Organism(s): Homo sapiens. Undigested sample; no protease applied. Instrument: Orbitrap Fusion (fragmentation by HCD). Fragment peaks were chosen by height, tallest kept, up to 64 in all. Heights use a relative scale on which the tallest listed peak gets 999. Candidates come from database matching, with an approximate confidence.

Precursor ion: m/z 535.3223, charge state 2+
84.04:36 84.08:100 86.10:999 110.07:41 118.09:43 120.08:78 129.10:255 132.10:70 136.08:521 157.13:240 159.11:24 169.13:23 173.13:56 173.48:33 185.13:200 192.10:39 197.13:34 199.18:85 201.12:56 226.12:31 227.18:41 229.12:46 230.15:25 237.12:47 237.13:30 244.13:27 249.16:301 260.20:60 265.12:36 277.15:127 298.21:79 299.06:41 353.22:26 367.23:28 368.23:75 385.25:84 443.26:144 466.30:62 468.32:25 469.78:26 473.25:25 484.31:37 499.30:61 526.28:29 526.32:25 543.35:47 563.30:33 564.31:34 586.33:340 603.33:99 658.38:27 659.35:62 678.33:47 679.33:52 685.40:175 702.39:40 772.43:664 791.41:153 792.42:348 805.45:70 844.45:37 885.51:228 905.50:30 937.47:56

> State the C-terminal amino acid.
L/I, leucine or isoleucine.

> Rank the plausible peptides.
ALISVSNPRL (confidence 99%)

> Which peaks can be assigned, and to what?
{"imm L/I": 86.10, "y(1)": 132.10, "a(2)": 157.13, "internal IS-CO": 173.13, "b(2)": 185.13, "internal LI-CO": 199.18, "internal IS": 201.12, "internal LI": 227.18, "b(3)": 298.21, "b(4)-H2O": 367.23, "y(3)-NH3": 368.23, "y(3)": 385.25, "y(8)++": 443.26, "b(5)-H2O": 466.30, "b(9)++": 469.78, "b(5)": 484.31, "y(4)": 499.30, "prec-H2O++": 526.32, "y(5)": 586.33, "y(7)": 772.43, "y(8)": 885.51}

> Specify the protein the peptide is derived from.
26S proteasome non-ATPase regulatory subunit 2 (PSMD2, Q13200), residues 695 to 704.